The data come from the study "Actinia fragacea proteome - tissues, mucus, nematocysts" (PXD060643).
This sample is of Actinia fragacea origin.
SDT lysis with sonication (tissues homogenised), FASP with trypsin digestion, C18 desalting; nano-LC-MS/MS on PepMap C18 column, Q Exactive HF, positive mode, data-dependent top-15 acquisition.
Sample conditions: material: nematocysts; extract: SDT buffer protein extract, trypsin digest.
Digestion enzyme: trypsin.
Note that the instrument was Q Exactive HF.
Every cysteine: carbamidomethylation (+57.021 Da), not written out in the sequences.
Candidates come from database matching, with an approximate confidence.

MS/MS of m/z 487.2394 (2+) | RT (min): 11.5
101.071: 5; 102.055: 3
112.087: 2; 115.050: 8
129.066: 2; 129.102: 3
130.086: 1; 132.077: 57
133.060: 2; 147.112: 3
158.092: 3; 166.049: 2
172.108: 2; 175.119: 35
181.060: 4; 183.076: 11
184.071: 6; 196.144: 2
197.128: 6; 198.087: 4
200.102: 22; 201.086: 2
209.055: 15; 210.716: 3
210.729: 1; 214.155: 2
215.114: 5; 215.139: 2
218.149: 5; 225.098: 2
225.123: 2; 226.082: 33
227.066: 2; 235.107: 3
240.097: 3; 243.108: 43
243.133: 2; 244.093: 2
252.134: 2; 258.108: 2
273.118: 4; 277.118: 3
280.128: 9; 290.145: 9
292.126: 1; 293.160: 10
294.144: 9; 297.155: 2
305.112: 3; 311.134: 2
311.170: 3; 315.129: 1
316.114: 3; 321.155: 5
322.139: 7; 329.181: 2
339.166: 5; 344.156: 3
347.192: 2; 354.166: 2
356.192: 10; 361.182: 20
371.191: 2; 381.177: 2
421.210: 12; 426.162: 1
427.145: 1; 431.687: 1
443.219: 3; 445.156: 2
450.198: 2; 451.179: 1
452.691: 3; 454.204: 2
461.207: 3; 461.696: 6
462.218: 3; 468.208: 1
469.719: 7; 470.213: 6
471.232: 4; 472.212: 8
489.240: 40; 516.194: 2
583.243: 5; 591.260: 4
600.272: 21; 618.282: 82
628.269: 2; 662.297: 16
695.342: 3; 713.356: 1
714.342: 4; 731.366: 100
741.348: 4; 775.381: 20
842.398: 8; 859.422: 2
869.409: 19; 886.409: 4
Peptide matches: {"NQLEQADR": "firm"}
Molecular formula: C38H64N14O16 | Monoisotopic mass: 972.4625 Da | Precursor mass error: +1.8 ppm | Share of listed intensity explained: 60% | Backbone bonds with an ion: 7 of 7 | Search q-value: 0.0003 | Neutral mass: 972.464 Da
What each peak is:
imm Q: 101.071
imm E: 102.055
imm R-NH3: 112.087
y1-NH3: 158.092
int. QA-CO: 172.108
y1: 175.119
int. QA: 200.102
a2: 215.114
int. LE-CO: 215.139
b2-H2O: 225.098
int. LE-H2O: 225.123
b2-NH3: 226.082
int. EQ-H2O: 240.097
b2: 243.108
int. LE: 243.133
int. EQ: 258.108
y2-NH3: 273.118
y2: 290.145
int. QAD: 315.129
b3-NH3: 339.166
y3-NH3: 344.156
b3: 356.192
y3: 361.182
int. QLE: 371.191
y7-H2O^2+: 421.210
b4-NH3: 468.208
y4-H2O: 471.232
y4-NH3: 472.212
y4: 489.240
y5-H2O: 600.272
y5: 618.282
y6-H2O: 713.356
y6-NH3: 714.342
y6: 731.366
y7-NH3: 842.398
y7: 859.422